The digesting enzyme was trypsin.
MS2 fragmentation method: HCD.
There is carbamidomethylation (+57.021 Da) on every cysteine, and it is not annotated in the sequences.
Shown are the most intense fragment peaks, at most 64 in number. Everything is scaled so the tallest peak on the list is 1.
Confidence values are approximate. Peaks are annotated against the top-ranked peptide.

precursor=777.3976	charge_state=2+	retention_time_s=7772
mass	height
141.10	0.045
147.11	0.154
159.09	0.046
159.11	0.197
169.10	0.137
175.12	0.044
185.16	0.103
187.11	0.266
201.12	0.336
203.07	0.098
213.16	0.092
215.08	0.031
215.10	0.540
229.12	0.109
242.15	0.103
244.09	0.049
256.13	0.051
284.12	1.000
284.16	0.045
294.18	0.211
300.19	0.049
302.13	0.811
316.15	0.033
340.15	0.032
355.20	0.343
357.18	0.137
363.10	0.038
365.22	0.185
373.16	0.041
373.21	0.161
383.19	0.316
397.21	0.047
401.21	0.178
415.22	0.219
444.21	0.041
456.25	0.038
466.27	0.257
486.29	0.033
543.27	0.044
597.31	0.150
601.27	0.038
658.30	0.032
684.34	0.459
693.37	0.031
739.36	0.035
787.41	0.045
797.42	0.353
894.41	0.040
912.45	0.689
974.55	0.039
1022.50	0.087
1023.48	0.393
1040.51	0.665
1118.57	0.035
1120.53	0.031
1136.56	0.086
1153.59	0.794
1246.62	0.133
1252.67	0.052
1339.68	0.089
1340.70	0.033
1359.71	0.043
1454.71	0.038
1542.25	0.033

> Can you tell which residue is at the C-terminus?
Lysine, symbol K.

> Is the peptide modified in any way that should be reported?
No modification to report.

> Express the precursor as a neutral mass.
1552.781 Da, obtained as 2 × (m/z − 1.00728).

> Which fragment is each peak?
{"y1": 147.11, "y2": 294.18, "y3": 365.22, "y4": 466.27, "y5": 597.31, "y6": 684.34, "y7": 797.42, "y8": 912.45, "y9": 1040.51, "y10": 1153.59, "y11": 1252.67, "y12": 1339.68, "y13": 1454.71, "b2": 215.10, "b3": 302.13, "b4": 401.21, "y9-H2O": 1022.50, "y9-NH3": 1023.48, "y10-NH3": 1136.56, "b3-H2O": 284.12, "b4-H2O": 383.19, "b7-H2O": 739.36, "a2": 187.11, "a4": 373.21, "internal VL-CO": 185.16, "internal IS": 201.12, "internal DS": 203.07, "internal VL": 213.16, "internal DI": 229.12, "internal LQ": 242.15, "internal QD": 244.09, "internal SVL": 300.19, "internal DIS": 316.15, "internal LQD": 357.18, "internal DSVL": 415.22, "internal QDIS": 444.21, "internal VLQD": 456.25}

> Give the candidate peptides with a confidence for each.
VDSVLQDISMTAFK
Est. probability: 99%

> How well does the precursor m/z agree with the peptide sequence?
The theoretical value, m/z 777.3976, yields a relative error of 0.0 ppm.

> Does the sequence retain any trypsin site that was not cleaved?
Zero missed sites.